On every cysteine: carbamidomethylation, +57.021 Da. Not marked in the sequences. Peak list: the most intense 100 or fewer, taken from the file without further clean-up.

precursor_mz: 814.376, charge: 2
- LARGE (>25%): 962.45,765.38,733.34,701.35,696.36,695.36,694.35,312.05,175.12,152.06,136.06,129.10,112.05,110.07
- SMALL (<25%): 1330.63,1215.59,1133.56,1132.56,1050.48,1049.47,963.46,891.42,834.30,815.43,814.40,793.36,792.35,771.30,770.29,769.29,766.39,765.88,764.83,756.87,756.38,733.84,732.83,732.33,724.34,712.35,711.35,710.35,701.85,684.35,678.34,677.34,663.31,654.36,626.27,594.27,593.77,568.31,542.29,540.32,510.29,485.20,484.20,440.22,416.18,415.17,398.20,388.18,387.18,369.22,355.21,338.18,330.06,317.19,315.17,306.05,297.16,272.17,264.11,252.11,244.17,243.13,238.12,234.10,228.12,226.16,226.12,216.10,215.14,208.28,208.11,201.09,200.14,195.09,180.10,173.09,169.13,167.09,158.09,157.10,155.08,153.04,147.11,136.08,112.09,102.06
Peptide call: KADT(ph)GIAVEGSSDAAR
Match confidence: 0.90
Mods: phosphorylation on T4; Explained intensity: 19%; Bonds covered: 9 of 15; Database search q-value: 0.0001; Protein: Plasma membrane ATPase (pma-1, P07038); Organism: Neurospora crassa; Neutral mass: 1626.737 Da; Order not fixed by the main ion series: K1-A2, G5-I6, G10-D13
Assigned peaks:
  102.06 E immonium
  112.09 R-NH3 immonium
  158.09 y_1-NH3
  175.12 y_1
  200.14 b_2
  297.16 b_3-H2O
  315.17 b_3
  317.19 y_3
  398.20 b_4-H3PO4
  568.31 b_6-H3PO4
  663.31 y_7
  765.38 precursor-H3PO4^2+
  792.35 y_8
  793.36 y_8 isotope
  891.42 y_9
  962.45 y_10
  963.46 y_10 isotope
  1132.56 y_12
  1133.56 y_12 isotope
  1215.59 y_13-H3PO4
  1330.63 y_14-H3PO4

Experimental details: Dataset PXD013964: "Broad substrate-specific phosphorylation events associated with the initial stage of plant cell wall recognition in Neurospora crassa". Organism: Neurospora crassa. Sample details: strain: FGSC 2489; genotype: wild type; medium: Vogel's salts, pre-grown on 2% sucrose; treatment: D-glucose; dose: 2 mM; time: 2 minute; extract: IMAC phosphopeptide enrichment. The protease here was trypsin. Instrument = Q Exactive.